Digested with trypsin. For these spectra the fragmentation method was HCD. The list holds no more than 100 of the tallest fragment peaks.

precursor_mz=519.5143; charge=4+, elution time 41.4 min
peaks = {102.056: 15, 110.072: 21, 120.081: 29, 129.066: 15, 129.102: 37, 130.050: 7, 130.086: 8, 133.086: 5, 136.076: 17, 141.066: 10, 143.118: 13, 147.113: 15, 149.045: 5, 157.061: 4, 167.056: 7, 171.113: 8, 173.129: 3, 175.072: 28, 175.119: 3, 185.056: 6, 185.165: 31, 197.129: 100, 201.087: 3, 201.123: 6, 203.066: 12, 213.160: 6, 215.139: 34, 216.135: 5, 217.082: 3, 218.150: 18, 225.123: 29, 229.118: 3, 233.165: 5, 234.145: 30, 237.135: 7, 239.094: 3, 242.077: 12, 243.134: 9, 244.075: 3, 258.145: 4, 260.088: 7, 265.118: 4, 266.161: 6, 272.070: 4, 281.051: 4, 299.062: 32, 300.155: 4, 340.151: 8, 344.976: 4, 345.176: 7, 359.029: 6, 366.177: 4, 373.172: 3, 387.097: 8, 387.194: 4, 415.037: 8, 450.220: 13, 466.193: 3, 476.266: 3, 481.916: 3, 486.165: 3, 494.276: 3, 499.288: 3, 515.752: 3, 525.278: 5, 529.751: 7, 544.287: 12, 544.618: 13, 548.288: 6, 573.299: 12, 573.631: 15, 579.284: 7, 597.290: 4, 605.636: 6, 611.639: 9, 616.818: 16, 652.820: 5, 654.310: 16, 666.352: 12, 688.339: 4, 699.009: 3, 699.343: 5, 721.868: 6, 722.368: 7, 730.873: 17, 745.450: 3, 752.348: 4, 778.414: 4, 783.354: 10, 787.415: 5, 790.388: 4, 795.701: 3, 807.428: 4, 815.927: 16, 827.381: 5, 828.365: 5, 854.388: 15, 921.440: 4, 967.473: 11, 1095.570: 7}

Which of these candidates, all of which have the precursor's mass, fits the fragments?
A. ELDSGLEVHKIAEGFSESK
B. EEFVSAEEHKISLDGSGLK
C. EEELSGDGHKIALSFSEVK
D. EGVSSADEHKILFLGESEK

Pick A, ELDSGLEVHKIAEGFSESK. Matching the b and y ions to the spectrum gives 20 for A, 1 for B, 1 for C and 2 for D.

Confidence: 99%
Assigned peaks: 147.113 -> y1 | 234.145 -> y2 | 450.220 -> y4 | 597.290 -> y5 | 654.310 -> y6 | 783.354 -> y7 | 854.388 -> y8 | 967.473 -> y9 | 1095.570 -> y10 | 548.288 -> y10++ | 616.818 -> y11++ | 666.352 -> y12++ | 730.873 -> y13++ | 787.415 -> y14++ | 525.278 -> y14+++ | 815.927 -> y15++ | 544.287 -> y15+++ | 573.299 -> y16+++ | 611.639 -> y17+++ | 243.134 -> b2 | 129.102 -> y1-H2O | 130.086 -> y1-NH3 | 216.135 -> y2-H2O | 345.176 -> y3-H2O | 579.284 -> y5-H2O | 721.868 -> y13-H2O++ | 778.414 -> y14-H2O++ | 225.123 -> b2-H2O | 340.151 -> b3-H2O | 102.056 -> a1 | 215.139 -> a2 | 143.118 -> int(GL-CO) | 171.113 -> int(GL) | 175.072 -> int(DS-CO) | 185.056 -> int(DS-H2O) | 201.087 -> int(AE) | 201.123 -> int(LD-CO) | 203.066 -> int(DS) | 217.082 -> int(SE) | 229.118 -> int(LD) | 237.135 -> int(VH) | 242.077 -> int(DSG-H2O) | 258.145 -> int(SGL) | 260.088 -> int(DSG) | 266.161 -> int(HK) | 300.155 -> int(GLE) | 366.177 -> int(EVH) | 373.172 -> int(LDSG) | 494.276 -> int(EVHK) | 110.072 -> immonium H | 120.081 -> immonium F | 544.618 -> y15+++ 13C | 573.631 -> y16+++ 13C | 722.368 -> y13-H2O++ 13C